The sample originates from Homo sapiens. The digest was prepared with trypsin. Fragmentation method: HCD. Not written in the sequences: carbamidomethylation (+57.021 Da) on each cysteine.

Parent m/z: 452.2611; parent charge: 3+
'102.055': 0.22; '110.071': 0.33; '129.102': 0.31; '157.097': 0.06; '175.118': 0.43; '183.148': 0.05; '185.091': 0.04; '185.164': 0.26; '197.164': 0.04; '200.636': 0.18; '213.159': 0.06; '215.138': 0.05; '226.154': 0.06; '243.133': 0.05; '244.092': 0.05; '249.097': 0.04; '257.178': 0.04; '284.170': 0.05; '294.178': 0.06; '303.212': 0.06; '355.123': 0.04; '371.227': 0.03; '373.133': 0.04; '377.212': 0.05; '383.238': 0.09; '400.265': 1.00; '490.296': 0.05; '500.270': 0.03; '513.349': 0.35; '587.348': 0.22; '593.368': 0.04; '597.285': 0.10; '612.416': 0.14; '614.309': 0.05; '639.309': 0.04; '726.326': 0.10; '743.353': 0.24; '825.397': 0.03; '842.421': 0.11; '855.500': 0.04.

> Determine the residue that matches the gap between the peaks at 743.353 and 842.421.
They sit 99.068 apart, and that matches valine (V) (residue mass 99.068).

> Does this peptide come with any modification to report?
Nope.

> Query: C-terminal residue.
Arginine (R).

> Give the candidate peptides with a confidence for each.
1. KLEENEVIPKR (confidence 99%)

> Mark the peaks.
imm. E at 102.055 | y1 at 175.118 | internal-VI-CO at 185.164 | y3++ at 200.636 | internal-VI at 213.159 | internal-LE-CO at 215.138 | internal-PK at 226.154 | internal-LE at 243.133 | internal-EN at 244.092 | y4++ at 257.178 | y2 at 303.212 | internal-EEN-H2O at 355.123 | b3 at 371.227 | internal-EEN at 373.133 | y3-NH3 at 383.238 | y3 at 400.265 | b4 at 500.270 | y4 at 513.349 | b5-NH3 at 597.285 | y5 at 612.416 | b5 at 614.309 | b6-NH3 at 726.326 | b6 at 743.353 | b7-NH3 at 825.397 | b7 at 842.421 | y7 at 855.500

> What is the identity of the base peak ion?
The signal at m/z 400.265 corresponds to y3, namely the last 3 residues (PKR), charge 1+.

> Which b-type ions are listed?
b3, b4, b5, b6 and b7.

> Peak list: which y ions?
y1, y2, y3, y4, y5 and y7.

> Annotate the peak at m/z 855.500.
Ion: y7. m/z: 855.500. Corresponds to the last 7 residues (NEVIPKR), charge 1+.